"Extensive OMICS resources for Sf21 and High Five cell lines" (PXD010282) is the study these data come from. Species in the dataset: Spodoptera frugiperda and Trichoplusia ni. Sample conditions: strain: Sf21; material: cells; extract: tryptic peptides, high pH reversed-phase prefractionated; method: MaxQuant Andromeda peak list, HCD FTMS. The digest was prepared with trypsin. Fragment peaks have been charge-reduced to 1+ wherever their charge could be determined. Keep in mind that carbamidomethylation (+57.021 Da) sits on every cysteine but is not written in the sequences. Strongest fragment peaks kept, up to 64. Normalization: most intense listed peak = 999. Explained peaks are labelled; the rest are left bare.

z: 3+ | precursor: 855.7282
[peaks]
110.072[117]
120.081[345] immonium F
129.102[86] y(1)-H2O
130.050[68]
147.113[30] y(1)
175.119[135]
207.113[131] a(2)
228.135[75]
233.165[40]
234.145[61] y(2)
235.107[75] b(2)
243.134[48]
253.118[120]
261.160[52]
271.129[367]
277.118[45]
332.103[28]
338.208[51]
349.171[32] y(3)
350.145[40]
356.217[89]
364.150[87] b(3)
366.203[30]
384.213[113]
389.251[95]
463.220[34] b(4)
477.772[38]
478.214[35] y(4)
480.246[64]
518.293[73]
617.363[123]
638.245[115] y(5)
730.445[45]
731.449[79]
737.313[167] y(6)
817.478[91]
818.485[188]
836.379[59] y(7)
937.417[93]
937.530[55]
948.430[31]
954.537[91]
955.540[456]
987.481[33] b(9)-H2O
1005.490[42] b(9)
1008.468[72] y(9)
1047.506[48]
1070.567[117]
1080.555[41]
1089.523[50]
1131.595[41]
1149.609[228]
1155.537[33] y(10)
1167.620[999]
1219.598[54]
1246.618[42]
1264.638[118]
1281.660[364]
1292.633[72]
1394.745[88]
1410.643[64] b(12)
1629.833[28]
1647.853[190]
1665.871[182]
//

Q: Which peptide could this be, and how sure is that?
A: SFEVKPDTTFEEFATVVCEDSK
Certainty: 99%

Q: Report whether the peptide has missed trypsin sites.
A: No missed cleavages.

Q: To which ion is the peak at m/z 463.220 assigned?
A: The peak at m/z 463.220 is assigned to b(4), which represents the first 4 residues (SFEV), charge 1+.

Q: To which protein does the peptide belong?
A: Pre-mRNA-processing factor 40 homolog A (LOC118281591, A0A9R0DK36, Spodoptera frugiperda), residues 559 to 580 (not unique: other genes encoding it, 1).

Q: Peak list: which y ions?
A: y1, y2, y3, y4, y5, y6, y7, y9 and y10.